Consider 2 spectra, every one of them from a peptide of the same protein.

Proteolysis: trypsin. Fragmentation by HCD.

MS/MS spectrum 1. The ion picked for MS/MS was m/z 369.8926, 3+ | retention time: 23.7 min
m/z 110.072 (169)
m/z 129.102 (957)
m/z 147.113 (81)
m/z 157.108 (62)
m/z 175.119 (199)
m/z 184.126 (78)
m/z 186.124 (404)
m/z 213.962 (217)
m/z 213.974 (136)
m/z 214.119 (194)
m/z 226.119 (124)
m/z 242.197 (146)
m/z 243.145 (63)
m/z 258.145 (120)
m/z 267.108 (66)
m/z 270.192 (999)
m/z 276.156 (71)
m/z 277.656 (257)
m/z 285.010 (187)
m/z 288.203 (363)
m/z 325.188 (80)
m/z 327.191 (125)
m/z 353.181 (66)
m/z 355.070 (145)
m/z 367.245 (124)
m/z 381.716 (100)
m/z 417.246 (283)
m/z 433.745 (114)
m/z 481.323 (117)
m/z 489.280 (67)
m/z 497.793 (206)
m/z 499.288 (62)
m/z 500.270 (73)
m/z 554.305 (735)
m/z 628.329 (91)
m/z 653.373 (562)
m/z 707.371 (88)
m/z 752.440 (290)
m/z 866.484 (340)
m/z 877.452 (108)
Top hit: IKNVVHELR (confidence 99%)
Explained peaks:
Imm-H 110.07
y1-H2O 157.11
y1 175.12
internal-NV-CO 186.12
internal-NV 214.12
internal-KN 243.15
internal-HE 267.11
y2-H2O 270.19
y4²⁺ 277.66
y2 288.20
y5²⁺ 327.19
y3 417.25
y7²⁺ 433.75
y8-NH3²⁺ 489.28
y8²⁺ 497.79
y4 554.31
y5 653.37
y6 752.44
y7 866.48

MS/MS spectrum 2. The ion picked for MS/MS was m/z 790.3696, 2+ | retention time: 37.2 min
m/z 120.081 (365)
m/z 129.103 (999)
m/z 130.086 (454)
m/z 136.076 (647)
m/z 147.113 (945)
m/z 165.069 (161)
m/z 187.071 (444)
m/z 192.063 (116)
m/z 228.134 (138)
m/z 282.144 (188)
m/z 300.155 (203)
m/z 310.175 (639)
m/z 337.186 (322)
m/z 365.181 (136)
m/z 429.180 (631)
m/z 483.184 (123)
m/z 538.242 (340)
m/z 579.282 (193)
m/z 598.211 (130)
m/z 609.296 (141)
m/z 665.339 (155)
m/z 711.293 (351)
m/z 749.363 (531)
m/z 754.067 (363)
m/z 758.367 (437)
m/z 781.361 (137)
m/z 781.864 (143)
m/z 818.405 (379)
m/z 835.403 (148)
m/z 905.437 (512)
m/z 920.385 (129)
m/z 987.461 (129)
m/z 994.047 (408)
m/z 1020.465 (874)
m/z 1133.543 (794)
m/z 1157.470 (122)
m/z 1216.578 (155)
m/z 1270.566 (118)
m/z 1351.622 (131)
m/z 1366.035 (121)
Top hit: EGLM[Oxidation]LDSHEELYK (confidence 99%)
Explained peaks:
y1-H2O 129.10
y1-NH3 130.09
Imm-Y 136.08
y1 147.11
b2 187.07
b3-H2O 282.14
b3 300.16
y2 310.18
b4-H2O 429.18
internal-SHEE 483.18
p-CH4SO²⁺ 758.37
p-H2O²⁺ 781.36
p-NH3²⁺ 781.86
y6 818.41
y7 905.44
y8 1020.47
y9 1133.54
b10 1157.47
y10-CH4SO 1216.58
b11 1270.57

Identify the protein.
Cytoplasmic dynein 1 heavy chain 1 (DYNC1H1, Q14204, Homo sapiens).